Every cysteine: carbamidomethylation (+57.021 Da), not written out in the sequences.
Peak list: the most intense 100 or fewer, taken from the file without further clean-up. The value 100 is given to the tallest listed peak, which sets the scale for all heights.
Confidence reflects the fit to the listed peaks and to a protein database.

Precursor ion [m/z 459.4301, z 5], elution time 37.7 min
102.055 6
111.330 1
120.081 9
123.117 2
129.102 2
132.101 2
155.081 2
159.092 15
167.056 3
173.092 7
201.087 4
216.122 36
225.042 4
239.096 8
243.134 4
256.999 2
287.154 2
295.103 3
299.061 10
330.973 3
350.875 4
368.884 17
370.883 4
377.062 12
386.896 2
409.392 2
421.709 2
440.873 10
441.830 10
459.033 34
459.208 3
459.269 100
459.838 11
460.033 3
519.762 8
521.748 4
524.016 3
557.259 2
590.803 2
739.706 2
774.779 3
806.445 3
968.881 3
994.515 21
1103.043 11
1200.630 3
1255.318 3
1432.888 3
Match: AEQNRKDAEAWFNEKSKEL - probable
Mods: none | Chemical formula: C99H153N29O34 | Calculated monoisotopic mass: 2292.1135 Da | Matched intensity: 22% | Protein's organism: Homo sapiens | Neutral mass: 2292.114 Da
Annotation:
y1: 132.101
y8: 994.515
y9^2: 590.803
b2: 201.087
b6^3: 243.134
b7^2: 421.709
b9^2: 521.748
b10^2: 557.259
y18-NH3^2: 1103.043
a2: 173.092
E immonium: 102.055
F immonium: 120.081
W immonium: 159.092

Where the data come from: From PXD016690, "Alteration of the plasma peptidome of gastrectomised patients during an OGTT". Biological source: Homo sapiens. Sample details: material: blood plasma; extract: acetonitrile precipitation and HLB solid-phase extraction (peptides). The peptides were analyzed without enzymatic digestion. Instrument: Q Exactive.